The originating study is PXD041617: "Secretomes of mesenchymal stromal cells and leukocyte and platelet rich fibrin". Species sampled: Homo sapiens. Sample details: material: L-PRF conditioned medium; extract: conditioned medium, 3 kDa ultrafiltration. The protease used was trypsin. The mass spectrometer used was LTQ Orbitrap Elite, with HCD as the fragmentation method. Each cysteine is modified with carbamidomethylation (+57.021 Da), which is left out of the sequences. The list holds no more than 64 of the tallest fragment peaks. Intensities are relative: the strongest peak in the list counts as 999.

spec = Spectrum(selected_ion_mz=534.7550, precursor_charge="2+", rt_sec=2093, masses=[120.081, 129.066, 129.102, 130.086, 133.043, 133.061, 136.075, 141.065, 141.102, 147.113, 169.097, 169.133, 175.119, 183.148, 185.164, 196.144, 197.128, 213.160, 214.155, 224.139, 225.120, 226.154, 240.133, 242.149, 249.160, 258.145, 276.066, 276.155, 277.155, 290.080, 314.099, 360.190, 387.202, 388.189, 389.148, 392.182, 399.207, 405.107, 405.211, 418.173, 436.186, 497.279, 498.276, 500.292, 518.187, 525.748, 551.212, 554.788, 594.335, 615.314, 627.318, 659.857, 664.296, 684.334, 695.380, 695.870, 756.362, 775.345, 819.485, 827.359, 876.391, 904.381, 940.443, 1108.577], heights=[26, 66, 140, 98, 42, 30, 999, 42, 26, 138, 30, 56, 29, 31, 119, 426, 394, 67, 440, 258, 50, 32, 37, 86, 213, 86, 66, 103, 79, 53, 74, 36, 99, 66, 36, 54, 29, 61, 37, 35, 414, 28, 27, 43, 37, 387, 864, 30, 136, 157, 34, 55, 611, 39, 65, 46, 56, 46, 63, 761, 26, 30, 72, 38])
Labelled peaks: y1 +K = 147.113 | y2 +E = 276.155 | y3 +C = 436.186 | y4 +D = 551.212 | y5 +I = 664.296 | y6 +Y = 827.359 | y7 +L = 940.443 | b2 +QL = 242.149 | b3 +Y = 405.211 | y1-H2O = 129.102 | y1-NH3 = 130.086 | y2-H2O = 258.145 | y3-H2O = 418.173 | b2-H2O = 224.139 | b2-NH3 = 225.120 | b3-H2O = 387.202 | b3-NH3 = 388.189 | b5-H2O = 615.314 | b6-H2O = 775.345 | b7-H2O = 904.381 | a2 = 214.155 | precursor-H2O++ = 525.748 | internal-LY-CO = 249.160 | internal-DC = 276.066 | internal-LY = 277.155 | internal-CE = 290.080 | internal-IDC = 389.148 | internal-YID = 392.182 | internal-DCE = 405.107 | internal-IDCE = 518.187 | Imm-C(cam) = 133.043 | Imm-Y = 136.075
Proposed peptide: QLYIDCEK [0.99]
Formula: C46H73N11O16S
Monoisotopic mass: 1067.4957 Da
Mass error: -0.3 ppm
Bonds covered: 7 of 7
Protein: Thrombospondin-1 (THBS1, P07996)
Position in protein: 166-173
Termini: one end was not made by the enzyme
Order not shown by the fragments: none